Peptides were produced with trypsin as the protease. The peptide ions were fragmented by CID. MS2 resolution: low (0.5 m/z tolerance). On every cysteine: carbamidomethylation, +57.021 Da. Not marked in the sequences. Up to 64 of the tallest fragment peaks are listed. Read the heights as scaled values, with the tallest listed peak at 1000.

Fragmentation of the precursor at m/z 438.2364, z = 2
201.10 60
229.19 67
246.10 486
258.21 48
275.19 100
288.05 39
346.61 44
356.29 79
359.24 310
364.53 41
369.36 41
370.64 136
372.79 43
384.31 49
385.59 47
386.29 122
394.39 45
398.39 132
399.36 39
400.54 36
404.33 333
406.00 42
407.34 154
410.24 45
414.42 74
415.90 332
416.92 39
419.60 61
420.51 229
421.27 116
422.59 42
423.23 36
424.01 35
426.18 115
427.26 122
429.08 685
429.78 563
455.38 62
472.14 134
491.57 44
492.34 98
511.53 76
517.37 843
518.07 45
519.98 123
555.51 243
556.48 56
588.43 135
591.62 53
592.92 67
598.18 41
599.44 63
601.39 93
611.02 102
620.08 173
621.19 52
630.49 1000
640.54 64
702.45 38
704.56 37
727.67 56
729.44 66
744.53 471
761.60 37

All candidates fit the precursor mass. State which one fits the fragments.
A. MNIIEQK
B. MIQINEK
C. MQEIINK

Chosen: A (MNIIEQK). How many b and y ions does each candidate match? 11 for A, 3 for B and 3 for C.

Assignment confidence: 99%
Peaks accounted for:
630.49,y5
517.37,y4
429.08,parent-H2O(2+)
246.10,b2
744.53,y6
404.33,y3
359.24,b3
386.29,y3-H2O
275.19,y2
601.39,b5
229.19,b2-NH3
729.44,b6
455.38,b4-NH3
258.21,y2-NH3